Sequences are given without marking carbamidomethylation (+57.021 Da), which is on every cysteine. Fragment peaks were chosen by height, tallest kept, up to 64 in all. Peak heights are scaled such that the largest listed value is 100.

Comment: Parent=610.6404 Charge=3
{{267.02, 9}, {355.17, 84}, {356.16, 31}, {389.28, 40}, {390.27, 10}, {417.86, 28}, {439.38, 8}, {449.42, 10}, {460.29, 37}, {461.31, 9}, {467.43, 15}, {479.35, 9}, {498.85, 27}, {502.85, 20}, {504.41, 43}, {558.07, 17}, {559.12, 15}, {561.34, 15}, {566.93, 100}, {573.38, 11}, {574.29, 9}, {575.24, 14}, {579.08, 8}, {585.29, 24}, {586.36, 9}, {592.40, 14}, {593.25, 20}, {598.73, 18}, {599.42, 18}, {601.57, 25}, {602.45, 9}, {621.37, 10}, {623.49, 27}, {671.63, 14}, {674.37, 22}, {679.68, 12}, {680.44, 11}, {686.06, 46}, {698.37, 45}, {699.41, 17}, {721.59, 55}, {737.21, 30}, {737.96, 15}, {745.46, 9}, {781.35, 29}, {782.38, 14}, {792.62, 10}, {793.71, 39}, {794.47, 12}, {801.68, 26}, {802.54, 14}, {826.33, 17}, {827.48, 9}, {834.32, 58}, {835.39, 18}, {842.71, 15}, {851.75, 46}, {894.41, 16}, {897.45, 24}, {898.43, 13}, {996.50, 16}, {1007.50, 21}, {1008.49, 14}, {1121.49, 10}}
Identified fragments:
ion	m/z
y3 +NQK	389.28
y4 +A	460.29
y6 +DV	674.37
y7 +C	834.32
y7²⁺	417.86
y8²⁺ +V	467.43
y9²⁺ +A	502.85
y10²⁺ +Q	566.93
y11²⁺ +I	623.49
y13²⁺ +DL	737.21
y14²⁺ +L	793.71
y15²⁺ +D	851.75
b6	585.29
b7 +I	698.37
b9 +QA	897.45
b9²⁺	449.42
b10 +V	996.50
b10²⁺	498.85
b11²⁺ +C	579.08
b13²⁺ +DV	686.06
b14²⁺ +A	721.59
b16²⁺ or y15-H2O²⁺	842.71
y3 isotope	390.27
y4 isotope	461.31
b6 isotope	586.36
b7 isotope	699.41
y7 isotope	835.39
b9 isotope	898.43
Match: GADLDLIQAVCDVANQK - 0.99
PTMs: only the fixed ones; Chemical formula: C76H128N22O28S; Matched intensity: 56%; Bond coverage: 11 of 16; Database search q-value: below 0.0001; Observed mass: 1828.899 Da; Residues whose order the peaks leave open: G1-A2, D5-L6, D12-V13, N15-K17

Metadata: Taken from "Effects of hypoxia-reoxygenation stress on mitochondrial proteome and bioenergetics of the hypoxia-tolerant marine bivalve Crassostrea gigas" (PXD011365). Taxonomy: Magallana gigas. Conditions of this sample: material: gill mitochondria; extract: phosphoprotein-enriched mitochondrial proteins. The sample was digested using trypsin. Fragments were measured at unit resolution, so match them within 0.5 m/z.